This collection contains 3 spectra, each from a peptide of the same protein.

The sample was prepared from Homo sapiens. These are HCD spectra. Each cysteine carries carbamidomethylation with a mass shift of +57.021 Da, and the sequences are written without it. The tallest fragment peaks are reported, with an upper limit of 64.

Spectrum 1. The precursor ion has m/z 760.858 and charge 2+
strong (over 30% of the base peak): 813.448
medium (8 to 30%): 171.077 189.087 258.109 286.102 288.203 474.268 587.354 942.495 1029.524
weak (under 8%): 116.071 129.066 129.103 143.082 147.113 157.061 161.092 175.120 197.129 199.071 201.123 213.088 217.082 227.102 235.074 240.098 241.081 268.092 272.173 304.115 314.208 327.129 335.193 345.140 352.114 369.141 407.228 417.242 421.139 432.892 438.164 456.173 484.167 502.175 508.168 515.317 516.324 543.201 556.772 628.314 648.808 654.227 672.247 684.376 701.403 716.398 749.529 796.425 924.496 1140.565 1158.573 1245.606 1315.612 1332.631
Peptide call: STSSESEPELGEIR - 0.99
Fragment assignments:
  161.092 a(2)
  171.077 b(2)-H2O
  175.120 y(1)
  189.087 b(2)
  199.071 int. SE-H2O
  217.082 int. SE
  227.102 int. EP
  258.109 b(3)-H2O
  286.102 int. SSE-H2O
  288.203 y(2)
  304.115 int. SSE
  345.140 b(4)-H2O
  407.228 y(7)++
  417.242 y(3)
  474.268 y(4)
  587.354 y(5)
  716.398 y(6)
  796.425 y(7)-NH3
  813.448 y(7)
  942.495 y(8)
  1029.524 y(9)
  1140.565 y(10)-H2O
  1158.573 y(10)
  1245.606 y(11)
  1315.612 y(12)-NH3
  1332.631 y(12)

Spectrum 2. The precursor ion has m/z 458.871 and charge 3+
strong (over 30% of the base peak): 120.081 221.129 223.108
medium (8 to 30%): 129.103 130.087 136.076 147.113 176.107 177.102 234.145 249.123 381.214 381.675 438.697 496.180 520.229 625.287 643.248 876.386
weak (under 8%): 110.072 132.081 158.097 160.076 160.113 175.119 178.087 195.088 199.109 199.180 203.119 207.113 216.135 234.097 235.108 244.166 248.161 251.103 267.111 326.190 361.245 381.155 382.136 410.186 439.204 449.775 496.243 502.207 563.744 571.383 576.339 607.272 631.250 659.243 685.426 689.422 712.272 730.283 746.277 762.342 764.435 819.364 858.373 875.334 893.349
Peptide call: TFSYGGHEDFSK - 0.99
Fragment assignments:
  110.072 imm(H)
  120.081 imm(F)
  129.103 y(1)-H2O
  130.087 y(1)-NH3
  136.076 imm(Y)
  147.113 y(1)
  195.088 int. GH
  207.113 int. FS-CO
  216.135 y(2)-H2O
  221.129 a(2)
  223.108 int. SY-CO
  234.145 y(2)
  235.108 int. FS
  249.123 b(2)
  251.103 int. SY
  267.111 int. HE
  381.155 int. GGHE
  381.214 y(3)
  381.675 y(6)++
  382.136 int. HED
  410.186 y(7)++
  438.697 y(8)++
  496.243 y(4)
  520.229 y(9)++
  563.744 y(10)++
  607.272 y(5)-H2O
  625.287 y(5)
  762.342 y(6)
  819.364 y(7)
  858.373 y(8)-H2O
  876.386 y(8)

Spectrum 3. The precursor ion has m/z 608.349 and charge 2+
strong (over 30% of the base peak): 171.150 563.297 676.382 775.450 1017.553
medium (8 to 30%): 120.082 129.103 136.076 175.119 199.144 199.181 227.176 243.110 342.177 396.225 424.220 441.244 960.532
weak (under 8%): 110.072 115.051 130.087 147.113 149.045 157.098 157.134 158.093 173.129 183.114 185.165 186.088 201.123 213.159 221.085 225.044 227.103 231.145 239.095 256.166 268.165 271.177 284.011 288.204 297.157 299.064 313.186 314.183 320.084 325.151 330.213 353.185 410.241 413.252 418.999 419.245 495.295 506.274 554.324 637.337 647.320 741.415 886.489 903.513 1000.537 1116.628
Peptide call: VVGGQVIGSMLR - 0.99
Fragment assignments:
  115.051 int. GG
  129.103 int. VG-CO
  157.098 int. VG
  158.093 y(1)-NH3
  171.150 a(2)
  175.119 y(1)
  185.165 int. VI-CO
  186.088 int. GQ
  199.144 b(2)
  213.159 int. VI
  243.110 int. GGQ
  256.166 b(3)
  271.177 y(2)-NH3
  288.204 y(2)
  313.186 b(4)
  342.177 int. VGGQ
  413.252 a(5)
  419.245 y(3)
  424.220 b(5)-NH3
  441.244 b(5)
  506.274 y(4)
  563.297 y(5)
  676.382 y(6)
  775.450 y(7)
  886.489 y(8)-NH3
  903.513 y(8)
  960.532 y(9)
  1017.553 y(10)
  1116.628 y(11)

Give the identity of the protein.
N-acetylaspartylglutamate synthase A (RIMKLA, Q8IXN7).

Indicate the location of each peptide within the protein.
TFSYGGHEDFSK (128-139), VVGGQVIGSMLR (204-215), STSSESEPELGEIR (346-359).

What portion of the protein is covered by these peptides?
They account for 38 of the protein's 391 residues (10%).